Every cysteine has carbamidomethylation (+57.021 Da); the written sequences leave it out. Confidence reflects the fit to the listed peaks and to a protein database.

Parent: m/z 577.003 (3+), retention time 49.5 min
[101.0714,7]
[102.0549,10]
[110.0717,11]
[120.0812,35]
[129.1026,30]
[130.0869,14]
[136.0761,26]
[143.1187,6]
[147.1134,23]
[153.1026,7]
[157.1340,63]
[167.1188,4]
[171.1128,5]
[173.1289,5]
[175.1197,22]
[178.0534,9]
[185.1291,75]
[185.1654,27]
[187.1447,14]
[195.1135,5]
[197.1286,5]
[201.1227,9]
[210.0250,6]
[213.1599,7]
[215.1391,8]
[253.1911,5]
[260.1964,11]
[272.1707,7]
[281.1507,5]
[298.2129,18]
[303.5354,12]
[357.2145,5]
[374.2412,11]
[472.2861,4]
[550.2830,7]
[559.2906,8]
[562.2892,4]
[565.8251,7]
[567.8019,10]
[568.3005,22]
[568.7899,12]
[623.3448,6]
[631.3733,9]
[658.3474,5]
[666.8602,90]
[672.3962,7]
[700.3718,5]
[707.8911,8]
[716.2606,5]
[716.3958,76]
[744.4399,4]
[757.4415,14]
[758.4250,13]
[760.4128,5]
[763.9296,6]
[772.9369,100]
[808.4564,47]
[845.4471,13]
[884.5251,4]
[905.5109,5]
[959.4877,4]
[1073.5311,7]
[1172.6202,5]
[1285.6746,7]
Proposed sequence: LALVSDRLTQ[Deamidated]TGVNLK
Match confidence: 98%
Formula: C75H133N21O25; Monoisotopic mass: 1727.9781 Da; Protein match: Flagellar hook-associated protein FlgL (flgL, A0ABT6TWM0); Protein positions: 246-261; Neutral mass: 1727.987 Da; Order taken from the database: R7-T9, T11-V13
Assignments:
[101.0714,7] ?
[102.0549,10] ?
[110.0717,11] ?
[120.0812,35] ?
[129.1026,30] y1-H2O
[130.0869,14] y1-NH3
[136.0761,26] ?
[143.1187,6] ?
[147.1134,23] y1
[153.1026,7] ?
[157.1340,63] a2
[167.1188,4] b2-H2O
[171.1128,5] ?
[173.1289,5] ?
[175.1197,22] ?
[178.0534,9] ?
[185.1291,75] b2
[185.1654,27] internal LV-CO
[187.1447,14] internal LT-CO
[195.1135,5] ?
[197.1286,5] internal LT-H2O
[201.1227,9] ?
[210.0250,6] ?
[213.1599,7] internal LV
[215.1391,8] internal LT
[253.1911,5] ?
[260.1964,11] y2
[272.1707,7] ?
[281.1507,5] ?
[298.2129,18] b3
[303.5354,12] ?
[357.2145,5] y3-NH3
[374.2412,11] y3
[472.2861,4] ?
[550.2830,7] ?
[559.2906,8] ?
[562.2892,4] ?
[565.8251,7] y10(2+)
[567.8019,10] ?
[568.3005,22] ?
[568.7899,12] ?
[623.3448,6] y11(2+)
[631.3733,9] y6
[658.3474,5] y12-NH3(2+)
[666.8602,90] y12(2+)
[672.3962,7] ?
[700.3718,5] ?
[707.8911,8] y13-NH3(2+)
[716.2606,5] ?
[716.3958,76] y13(2+)
[744.4399,4] ?
[757.4415,14] ?
[758.4250,13] ?
[760.4128,5] y7
[763.9296,6] y14-H2O(2+)
[772.9369,100] y14(2+)
[808.4564,47] y15(2+)
[845.4471,13] ?
[884.5251,4] ?
[905.5109,5] ?
[959.4877,4] ?
[1073.5311,7] ?
[1172.6202,5] ?
[1285.6746,7] ?

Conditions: Biological source: Cohnella sp. Recorded for this sample: strain: 56 VKM B-36720; genome: JAZDQE000000000; material: culture supernatant (secretome); extract: in-gel tryptic digest. Digestion enzyme: trypsin. MS2 spectra: HCD, acquired on Q Exactive HF.